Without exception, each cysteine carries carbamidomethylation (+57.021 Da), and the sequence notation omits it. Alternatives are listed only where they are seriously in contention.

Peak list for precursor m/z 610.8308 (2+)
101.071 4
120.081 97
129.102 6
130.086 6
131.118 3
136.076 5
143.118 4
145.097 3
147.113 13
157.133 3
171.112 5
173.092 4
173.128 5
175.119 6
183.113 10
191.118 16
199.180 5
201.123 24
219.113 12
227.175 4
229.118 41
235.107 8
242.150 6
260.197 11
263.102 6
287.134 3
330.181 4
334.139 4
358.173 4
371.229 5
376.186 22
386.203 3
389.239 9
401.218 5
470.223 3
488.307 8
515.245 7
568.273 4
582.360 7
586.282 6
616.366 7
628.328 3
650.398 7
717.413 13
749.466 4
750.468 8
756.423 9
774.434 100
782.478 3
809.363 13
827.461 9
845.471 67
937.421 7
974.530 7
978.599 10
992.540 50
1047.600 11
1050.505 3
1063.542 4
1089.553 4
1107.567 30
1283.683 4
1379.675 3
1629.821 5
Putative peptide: LDFAGTQVEIK - 0.99
Precursor mass error: +1.8 ppm
Matched intensity: 77%
Ions assigned:
101.071 4 imm Q
120.081 97 imm F
129.102 6 y1-18
130.086 6 y1-17
131.118 3 none
136.076 5 none
143.118 4 none
145.097 3 none
147.113 13 y1
157.133 3 none
171.112 5 none
173.092 4 none
173.128 5 none
175.119 6 none
183.113 10 none
191.118 16 int FA-28
199.180 5 none
201.123 24 a2
219.113 12 int FA
227.175 4 none
229.118 41 b2
235.107 8 int DF-28
242.150 6 none
260.197 11 y2
263.102 6 int DF
287.134 3 int GTQ
330.181 4 none
334.139 4 int DFA
358.173 4 b3-18
371.229 5 y3-18
376.186 22 b3
386.203 3 int GTQV
389.239 9 y3
401.218 5 none
470.223 3 none
488.307 8 y4
515.245 7 none
568.273 4 none
582.360 7 none
586.282 6 none
616.366 7 y5
628.328 3 none
650.398 7 none
717.413 13 y6
749.466 4 none
750.468 8 none
756.423 9 y7-18
774.434 100 y7
782.478 3 none
809.363 13 none
827.461 9 y8-18
845.471 67 y8
937.421 7 none
974.530 7 y9-18
978.599 10 none
992.540 50 y9
1047.600 11 none
1050.505 3 none
1063.542 4 none
1089.553 4 y10-18
1107.567 30 y10
1283.683 4 none
1379.675 3 none
1629.821 5 none

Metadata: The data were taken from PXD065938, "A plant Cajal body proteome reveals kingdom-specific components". This sample is of Nicotiana benthamiana origin. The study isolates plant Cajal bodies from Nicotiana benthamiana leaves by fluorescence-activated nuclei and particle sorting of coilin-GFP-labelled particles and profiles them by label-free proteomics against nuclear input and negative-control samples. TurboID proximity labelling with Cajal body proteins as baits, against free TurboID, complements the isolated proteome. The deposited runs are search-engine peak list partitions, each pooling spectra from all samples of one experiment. Conditions of this sample: material: leaf nuclear fractions and isolated Cajal bodies; extract: fluorescence-activated sorted nuclei and particles, crosslink reversed; method: label-free, Orbitrap Exploris 480, top20 HCD; pooled peak list. The proteins underwent trypsin digestion. Charge deconvolution was applied to those fragments whose charge was readable.